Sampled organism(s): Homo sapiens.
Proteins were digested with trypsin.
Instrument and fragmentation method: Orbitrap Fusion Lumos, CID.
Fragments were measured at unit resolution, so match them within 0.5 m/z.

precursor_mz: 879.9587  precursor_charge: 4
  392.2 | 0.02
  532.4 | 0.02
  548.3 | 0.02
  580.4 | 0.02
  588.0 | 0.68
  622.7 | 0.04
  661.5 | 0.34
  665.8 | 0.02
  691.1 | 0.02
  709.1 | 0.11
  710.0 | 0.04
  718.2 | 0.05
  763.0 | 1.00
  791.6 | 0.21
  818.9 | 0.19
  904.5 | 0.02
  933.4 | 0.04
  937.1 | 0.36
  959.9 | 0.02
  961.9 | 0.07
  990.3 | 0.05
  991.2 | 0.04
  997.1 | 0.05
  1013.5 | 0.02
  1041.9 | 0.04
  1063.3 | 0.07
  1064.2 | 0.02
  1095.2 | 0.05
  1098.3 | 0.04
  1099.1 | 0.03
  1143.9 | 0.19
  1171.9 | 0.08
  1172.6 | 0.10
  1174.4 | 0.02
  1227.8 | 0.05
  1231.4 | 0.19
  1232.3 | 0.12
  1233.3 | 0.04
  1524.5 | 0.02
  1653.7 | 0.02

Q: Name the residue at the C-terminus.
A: Residue: lysine (K).

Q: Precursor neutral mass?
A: First m/z − 1.00728, then × 4: 3515.806 Da.

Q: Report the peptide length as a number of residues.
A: Number of residues: 26.

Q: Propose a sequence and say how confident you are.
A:
1. C[+57.0215]C[+57.0215]VEC[+57.0215]PPC[+57.0215]PAPPVAGPSVFLFPPK[+304.2071]PK[+304.2071]: firm

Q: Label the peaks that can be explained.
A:
* 548.3 = y2
* 588.0 = y5++
* 661.5 = y6++
* 718.2 = y7++
* 791.6 = y8++
* 997.1 = y13++
* 1095.2 = y15++
* 1143.9 = y16++
* 1227.8 = y18++
* 818.9 = y18+++
* 937.1 = y21+++
* 990.3 = y22+++
* 709.1 = b5
* 1063.3 = b8
* 1231.4 = b10
* 1524.5 = b13
* 1041.9 = b19++
* 1098.3 = b20++
* 1171.9 = b21++
* 691.1 = b5-H2O
* 392.2 = a3
* 763.0 = b13++ or y16+++
* 710.0 = b5 13C
* 1064.2 = b8 13C
* 1232.3 = b10 13C